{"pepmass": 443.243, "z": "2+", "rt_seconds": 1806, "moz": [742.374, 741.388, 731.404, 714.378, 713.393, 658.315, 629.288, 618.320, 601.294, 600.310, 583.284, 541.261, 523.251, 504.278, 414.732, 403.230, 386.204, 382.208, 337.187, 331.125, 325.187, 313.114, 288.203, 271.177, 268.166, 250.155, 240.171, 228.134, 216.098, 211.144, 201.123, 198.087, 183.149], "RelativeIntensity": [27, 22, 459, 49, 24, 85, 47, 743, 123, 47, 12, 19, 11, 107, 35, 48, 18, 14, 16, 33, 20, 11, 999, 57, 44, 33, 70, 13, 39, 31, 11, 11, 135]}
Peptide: GPINTDIR, probability 99%
Modified residues: none | Bond coverage: 6 of 7 | Organism: Chlorobaculum tepidum | Stretches of unproven order: I7-R8
What each peak is:
* 288.20 = y2
* 403.23 = y3
* 504.28 = y4
* 618.32 = y5
* 731.40 = y6
* 414.73 = y7(2+)
* 268.17 = b3
* 382.21 = b4
* 271.18 = y2-NH3
* 386.20 = y3-NH3
* 600.31 = y5-H2O
* 601.29 = y5-NH3
* 713.39 = y6-H2O
* 714.38 = y6-NH3
* 250.16 = b3-H2O
* 240.17 = a3
* 183.15 = int. PI-CO
* 198.09 = int. NT-H2O
* 211.14 = int. PI
* 216.10 = int. NT
* 228.13 = int. IN
* 313.11 = int. NTD-H2O
* 325.19 = int. PIN
* 331.13 = int. NTD
* 541.26 = int. PINTD

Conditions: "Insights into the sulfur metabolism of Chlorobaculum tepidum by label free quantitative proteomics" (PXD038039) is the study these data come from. Organism of origin: Chlorobaculum tepidum TLS. Sample conditions: material: extracellular sulfur globules; time: 20 hours post incubation. Digestion enzyme: trypsin. Fragmentation technique: HCD.